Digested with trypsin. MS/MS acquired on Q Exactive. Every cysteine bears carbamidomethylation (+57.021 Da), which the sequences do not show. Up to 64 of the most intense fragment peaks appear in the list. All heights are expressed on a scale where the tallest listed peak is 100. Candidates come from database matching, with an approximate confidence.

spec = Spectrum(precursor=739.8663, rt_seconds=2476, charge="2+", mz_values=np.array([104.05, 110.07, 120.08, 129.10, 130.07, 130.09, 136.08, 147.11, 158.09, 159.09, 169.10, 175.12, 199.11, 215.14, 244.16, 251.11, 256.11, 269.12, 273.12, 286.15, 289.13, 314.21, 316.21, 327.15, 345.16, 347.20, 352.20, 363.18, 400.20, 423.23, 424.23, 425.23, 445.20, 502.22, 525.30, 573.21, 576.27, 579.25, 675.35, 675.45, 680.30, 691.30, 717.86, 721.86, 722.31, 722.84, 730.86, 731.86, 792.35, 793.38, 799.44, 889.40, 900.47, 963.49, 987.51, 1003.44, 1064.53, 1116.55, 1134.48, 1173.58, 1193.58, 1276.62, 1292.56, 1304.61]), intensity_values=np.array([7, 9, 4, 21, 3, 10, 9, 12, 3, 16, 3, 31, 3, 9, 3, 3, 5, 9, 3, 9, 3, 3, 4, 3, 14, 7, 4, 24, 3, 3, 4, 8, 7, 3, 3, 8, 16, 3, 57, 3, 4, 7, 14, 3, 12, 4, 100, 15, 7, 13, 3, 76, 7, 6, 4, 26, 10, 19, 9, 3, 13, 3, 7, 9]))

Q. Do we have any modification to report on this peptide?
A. Yes, the following: oxidation on M12.

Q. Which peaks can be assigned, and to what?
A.
  175.12 y1 +R
  579.25 y5
  680.30 y6 +T
  793.38 y7 +L
  963.49 y9 +GL
  1064.53 y10 +T
  1193.58 y11 +E
  675.35 y12^2+ +R
  286.15 b2 +ER
  799.44 b7
  900.47 b8 +T
  1304.61 b12
  158.09 y1-17
  269.12 b2-17
  1276.62 a12
  730.86 parent-18^2+
  104.05 immonium M

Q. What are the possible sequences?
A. ERETGLLTAEGM[Oxidation]R
Conf.: near certain
Could also be: none
Looks chimeric with: WGTMNPTDGGDATR/2 at m/z 739.82, with b3 345.16, y3 347.20, y6 576.27, y7 691.30, y8 792.35, y9 889.40, y10 1003.44, y11 1134.48, y13 1292.56